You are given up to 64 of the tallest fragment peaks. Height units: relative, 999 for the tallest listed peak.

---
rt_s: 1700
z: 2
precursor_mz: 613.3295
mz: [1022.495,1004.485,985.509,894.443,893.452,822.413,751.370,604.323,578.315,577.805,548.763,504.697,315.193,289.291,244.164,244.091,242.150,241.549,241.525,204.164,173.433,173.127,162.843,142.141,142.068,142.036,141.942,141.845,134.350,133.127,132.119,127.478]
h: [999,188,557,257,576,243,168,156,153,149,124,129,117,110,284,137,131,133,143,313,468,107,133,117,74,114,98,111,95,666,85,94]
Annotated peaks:
mz,ion
751.370,y6
822.413,y7
893.452,y8
1022.495,y9
577.805,y10^2+
204.164,b2
604.323,b6
133.127,y1-18
1004.485,y9-18
315.193,b3-18
244.091,internal QD
Best match: AK(+4.03)EAAEQDVEK(+4.03)
Assignment confidence: 99%
Elemental formula: C50H76[2H]8N14O21
Monoisotopic mass: 1224.6438 Da
Intensity explained: 51%
Protein match: Large ribosomal subunit protein eL13 (RPL13, P26373)
Residues: 199-209
Neutral mass: 1224.644 Da

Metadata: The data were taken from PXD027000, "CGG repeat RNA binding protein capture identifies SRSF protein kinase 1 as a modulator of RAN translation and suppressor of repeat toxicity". The analysed material came from Homo sapiens. The sample: strain: HEK293T; material: cells; extract: FLAG pull-down of PP7-tagged RNA. Digestion enzyme: trypsin. Fragmentation was carried out by HCD, with Orbitrap Fusion as the instrument.